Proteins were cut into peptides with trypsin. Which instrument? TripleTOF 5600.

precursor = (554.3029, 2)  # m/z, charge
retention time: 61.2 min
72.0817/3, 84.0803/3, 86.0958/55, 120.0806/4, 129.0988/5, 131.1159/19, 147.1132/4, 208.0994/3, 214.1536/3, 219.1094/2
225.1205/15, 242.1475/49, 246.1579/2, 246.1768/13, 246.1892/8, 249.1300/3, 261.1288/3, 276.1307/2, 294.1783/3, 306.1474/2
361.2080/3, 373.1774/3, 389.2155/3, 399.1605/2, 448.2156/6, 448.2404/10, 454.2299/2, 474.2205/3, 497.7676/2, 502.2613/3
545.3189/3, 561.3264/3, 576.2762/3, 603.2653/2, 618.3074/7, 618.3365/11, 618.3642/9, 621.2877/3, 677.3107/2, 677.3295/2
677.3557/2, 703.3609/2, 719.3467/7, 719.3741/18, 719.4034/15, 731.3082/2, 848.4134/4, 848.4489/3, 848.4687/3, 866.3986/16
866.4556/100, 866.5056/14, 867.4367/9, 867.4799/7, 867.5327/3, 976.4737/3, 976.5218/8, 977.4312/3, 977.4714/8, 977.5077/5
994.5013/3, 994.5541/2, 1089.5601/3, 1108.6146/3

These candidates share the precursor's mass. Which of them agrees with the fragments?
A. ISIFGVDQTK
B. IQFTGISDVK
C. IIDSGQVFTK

The answer is B.

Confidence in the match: 99%
Matched peaks: imm. V = 72.0817; imm. K-NH3 = 84.0803; imm. L/I = 86.0958; imm. F = 120.0806; y1-H2O = 129.0988; y1 = 147.1132; a2 = 214.1536; b2-NH3 = 225.1205; b2 = 242.1475; y2 = 246.1768; internal QF = 276.1307; internal FTG = 306.1474; y3 = 361.2080; b3 = 389.2155; y4 = 448.2404; y9++ = 497.7676; precursor-H2O++ = 545.3189; y5 = 561.3264; y6 = 618.3365; y7 = 719.4034; y8-H2O = 848.4489; y8 = 866.4556; y9-H2O = 976.5218; y9-NH3 = 977.5077; y9 = 994.5013